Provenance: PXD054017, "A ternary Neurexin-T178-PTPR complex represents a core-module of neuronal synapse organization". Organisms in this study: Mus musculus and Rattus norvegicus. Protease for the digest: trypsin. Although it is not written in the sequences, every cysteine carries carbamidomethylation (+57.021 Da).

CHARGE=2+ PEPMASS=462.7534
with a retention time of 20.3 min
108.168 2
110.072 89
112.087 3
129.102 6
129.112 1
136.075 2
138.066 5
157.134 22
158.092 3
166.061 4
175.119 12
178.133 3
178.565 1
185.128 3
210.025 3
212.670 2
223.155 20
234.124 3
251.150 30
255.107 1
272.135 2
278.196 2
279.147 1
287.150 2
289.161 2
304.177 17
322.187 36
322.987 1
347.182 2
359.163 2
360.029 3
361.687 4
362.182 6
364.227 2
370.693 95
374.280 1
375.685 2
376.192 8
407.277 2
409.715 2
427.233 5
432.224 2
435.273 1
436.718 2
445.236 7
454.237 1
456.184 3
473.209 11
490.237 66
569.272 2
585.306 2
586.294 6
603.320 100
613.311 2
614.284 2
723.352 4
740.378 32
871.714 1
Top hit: ALHLNSNR
How sure: 99%
Modified residues: none
Elemental formula: C38H65N15O12
Precursor error: -1.6 ppm
Share of listed intensity explained: 89%
Cleavages seen: 7 of 7
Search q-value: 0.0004
Observed mass: 923.492 Da
Order taken from the database: none
Annotated peaks: 603.320 (y(5)); 370.693 (y(6)++); 110.072 (imm. H); 490.237 (y(4)); 322.187 (b(3)); 740.378 (y(6)); 251.150 (LH internal); 157.134 (a(2)); 223.155 (LH-CO internal); 304.177 (b(3)-H2O); 175.119 (y(1)); 473.209 (y(4)-NH3); 376.192 (y(3)); 586.294 (y(5)-NH3); 362.182 (y(6)-NH3++); 427.233 (y(7)++); 723.352 (y(6)-NH3); 361.687 (y(6)-H2O++); 185.128 (b(2)); 112.087 (imm. R-NH3); 158.092 (y(1)-NH3); 272.135 (y(2)-NH3); 585.306 (y(5)-H2O); 289.161 (y(2)); 359.163 (y(3)-NH3); 407.277 (a(4)); 454.237 (p-NH3++); 435.273 (b(4)); 129.112 (imm. R)